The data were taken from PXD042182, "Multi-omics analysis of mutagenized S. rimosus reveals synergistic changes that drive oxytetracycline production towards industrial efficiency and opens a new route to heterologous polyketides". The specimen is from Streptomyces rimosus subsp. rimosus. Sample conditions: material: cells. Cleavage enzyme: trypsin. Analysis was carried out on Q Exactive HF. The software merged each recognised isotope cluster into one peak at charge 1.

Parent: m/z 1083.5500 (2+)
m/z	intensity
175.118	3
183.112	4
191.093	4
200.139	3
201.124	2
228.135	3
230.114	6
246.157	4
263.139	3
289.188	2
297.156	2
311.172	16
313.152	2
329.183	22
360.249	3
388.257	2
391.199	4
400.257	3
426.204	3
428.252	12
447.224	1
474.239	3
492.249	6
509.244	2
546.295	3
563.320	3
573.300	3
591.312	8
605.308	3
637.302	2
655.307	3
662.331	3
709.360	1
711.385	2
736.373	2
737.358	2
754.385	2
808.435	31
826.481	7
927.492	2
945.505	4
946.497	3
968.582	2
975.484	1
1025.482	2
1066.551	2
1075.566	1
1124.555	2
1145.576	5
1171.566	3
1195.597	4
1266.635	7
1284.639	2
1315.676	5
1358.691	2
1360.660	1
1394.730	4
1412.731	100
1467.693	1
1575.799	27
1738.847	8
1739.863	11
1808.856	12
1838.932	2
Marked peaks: 289.188 = y3; 388.257 = y4; 711.385 = y7; 808.435 = y8; 945.505 = y9; 1145.576 = y11; 1315.676 = y13; 1412.731 = y14; 1575.799 = y15; 1738.847 = y16; 201.124 = b2; 329.183 = b3; 428.252 = b4; 591.312 = b5; 754.385 = b6; 1358.691 = b12; 200.139 = y2-H2O; 927.492 = y9-H2O; 1394.730 = y14-H2O; 183.112 = b2-H2O; 311.172 = b3-H2O; 573.300 = b5-H2O; 736.373 = b6-H2O; 737.358 = b6-NH3; 1075.566 = b10-NH3; 400.257 = a4; 563.320 = a5; 228.135 = internal QV; 230.114 = internal TQ; 263.139 = internal VY; 391.199 = internal QVY; 426.204 = internal VYY; 492.249 = internal TQVY; 605.308 = internal PGLAEH; 1739.863 = y16 iso1
Call: VTQVYYPGLAEHPGHEVAAK
Probability: 0.99
Monoisotopic mass: 2165.0906 Da
Precursor error: -2.4 ppm
Intensity explained: 79%
Bond coverage: 12 of 19
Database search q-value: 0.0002
Species: Streptomyces rimosus